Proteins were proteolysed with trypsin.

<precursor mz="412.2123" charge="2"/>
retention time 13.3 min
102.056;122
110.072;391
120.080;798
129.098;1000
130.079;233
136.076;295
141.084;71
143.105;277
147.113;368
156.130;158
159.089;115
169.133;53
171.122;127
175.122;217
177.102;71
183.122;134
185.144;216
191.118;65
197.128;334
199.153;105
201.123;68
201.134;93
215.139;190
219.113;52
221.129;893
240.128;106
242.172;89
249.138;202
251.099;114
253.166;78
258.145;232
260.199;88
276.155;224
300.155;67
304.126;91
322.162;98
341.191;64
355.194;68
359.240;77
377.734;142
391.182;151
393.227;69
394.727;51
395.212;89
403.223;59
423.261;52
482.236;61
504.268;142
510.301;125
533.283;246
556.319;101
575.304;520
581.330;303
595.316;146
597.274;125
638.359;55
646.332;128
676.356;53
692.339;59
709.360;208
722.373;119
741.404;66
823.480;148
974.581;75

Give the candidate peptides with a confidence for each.
  TFALDEK (confidence 99%)

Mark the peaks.
147.113 [y1], 276.155 [y2], 391.182 [y3], 504.268 [y4], 575.304 [y5], 722.373 [y6], 258.145 [y2-H2O], 221.129 [a2], 300.155 [int ALD], 102.056 [E immonium], 120.080 [F immonium]

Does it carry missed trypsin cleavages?
The peptide contains none.

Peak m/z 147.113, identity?
The peak at m/z 147.113 comes from y1, that is, the last residue (K), charge 1+.

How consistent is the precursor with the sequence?
From the calculated m/z, 412.2134, an error of -2.8 ppm follows.

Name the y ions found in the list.
y1, y2, y3, y4, y5 and y6.